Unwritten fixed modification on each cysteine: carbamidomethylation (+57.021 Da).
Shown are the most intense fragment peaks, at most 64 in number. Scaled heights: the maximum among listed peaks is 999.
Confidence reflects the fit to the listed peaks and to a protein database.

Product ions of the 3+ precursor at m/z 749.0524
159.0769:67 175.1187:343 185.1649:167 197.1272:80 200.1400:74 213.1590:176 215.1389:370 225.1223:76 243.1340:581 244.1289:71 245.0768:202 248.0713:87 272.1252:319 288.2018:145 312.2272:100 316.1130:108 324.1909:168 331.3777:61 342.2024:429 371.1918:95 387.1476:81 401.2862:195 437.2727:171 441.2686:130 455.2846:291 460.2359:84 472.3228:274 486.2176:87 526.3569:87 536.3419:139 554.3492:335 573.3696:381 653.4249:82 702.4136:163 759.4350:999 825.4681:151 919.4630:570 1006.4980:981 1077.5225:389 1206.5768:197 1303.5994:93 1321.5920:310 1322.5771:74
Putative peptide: ELVLVVDGVDEASCGETALLR (prob. 99%)
Elemental formula: C95H161N25O35S
Calculated monoisotopic mass: 2244.1308 Da
Matched intensity: 94%
Bond coverage: 18 of 20
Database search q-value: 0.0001
Measured neutral mass: 2244.135 Da
Order taken from the database: E1-L2, D7-G8
Ions assigned: 175.12 y1, 288.20 y2, 401.29 y3, 472.32 y4, 573.37 y5, 702.41 y6, 759.44 y7, 919.46 y8, 460.24 y8^2+, 1006.50 y9, 1077.52 y10, 1206.58 y11, 1321.59 y12, 243.13 b2, 342.20 b3, 455.28 b4, 554.35 b5, 653.42 b6, 825.47 b8, 1303.60 y12-18, 225.12 b2-18, 324.19 b3-18, 437.27 b4-18, 536.34 b5-18, 215.14 a2, 526.36 a5, 159.08 AS internal, 185.16 LV-28 internal, 213.16 LV internal, 245.08 DE internal, 248.07 SC internal, 272.13 VDG internal, 312.23 VLV internal, 316.11 DEA internal, 371.19 VVDG internal, 387.15 DGVD internal

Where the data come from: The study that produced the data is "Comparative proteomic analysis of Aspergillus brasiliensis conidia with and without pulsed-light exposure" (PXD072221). In terms of species, the sample is from Aspergillus brasiliensis CBS 101740. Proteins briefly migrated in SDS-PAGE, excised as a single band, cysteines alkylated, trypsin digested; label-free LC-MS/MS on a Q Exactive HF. The peptides come from proteins digested with trypsin. Data were collected on Q Exactive HF.